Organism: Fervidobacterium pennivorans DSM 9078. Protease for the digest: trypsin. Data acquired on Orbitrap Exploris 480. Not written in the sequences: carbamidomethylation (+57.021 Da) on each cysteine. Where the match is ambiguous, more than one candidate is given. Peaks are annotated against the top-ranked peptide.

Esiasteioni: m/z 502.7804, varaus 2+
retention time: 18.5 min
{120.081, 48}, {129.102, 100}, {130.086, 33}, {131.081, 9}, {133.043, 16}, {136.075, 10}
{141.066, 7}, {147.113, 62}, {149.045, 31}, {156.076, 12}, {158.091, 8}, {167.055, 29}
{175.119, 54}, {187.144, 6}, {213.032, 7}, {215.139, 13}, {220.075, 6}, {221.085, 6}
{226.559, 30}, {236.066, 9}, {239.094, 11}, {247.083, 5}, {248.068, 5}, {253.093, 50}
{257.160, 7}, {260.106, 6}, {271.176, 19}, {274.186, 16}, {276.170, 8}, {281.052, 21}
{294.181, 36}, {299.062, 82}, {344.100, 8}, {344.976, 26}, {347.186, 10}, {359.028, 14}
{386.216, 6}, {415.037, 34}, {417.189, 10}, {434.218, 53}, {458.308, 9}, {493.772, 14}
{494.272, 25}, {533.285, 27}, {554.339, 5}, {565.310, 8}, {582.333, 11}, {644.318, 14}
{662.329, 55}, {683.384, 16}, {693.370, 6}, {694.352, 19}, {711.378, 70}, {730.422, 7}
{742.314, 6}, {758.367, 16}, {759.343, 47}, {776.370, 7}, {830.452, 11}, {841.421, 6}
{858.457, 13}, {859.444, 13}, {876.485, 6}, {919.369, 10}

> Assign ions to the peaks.
147.113 → y1+ +K
294.181 → y2+ +F
876.485 → y7+
386.216 → b3+ +QTR
582.333 → b5+ +PV
711.378 → b6+ +E
858.457 → b7+ +F
129.102 → y1-H2O+
130.086 → y1-NH3+
276.170 → y2-H2O+
565.310 → b5-NH3+
693.370 → b6-H2O+
694.352 → b6-NH3+
347.186 → b6-H2O++
841.421 → b7-NH3+
554.339 → a5+
683.384 → a6+
830.452 → a7+
493.772 → p-H2O++
494.272 → p-NH3++
120.081 → F immonium

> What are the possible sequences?
QTRPVEFK (very high)

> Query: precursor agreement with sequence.
Compared with the calculated m/z (502.7798), the error amounts to +1.2 ppm.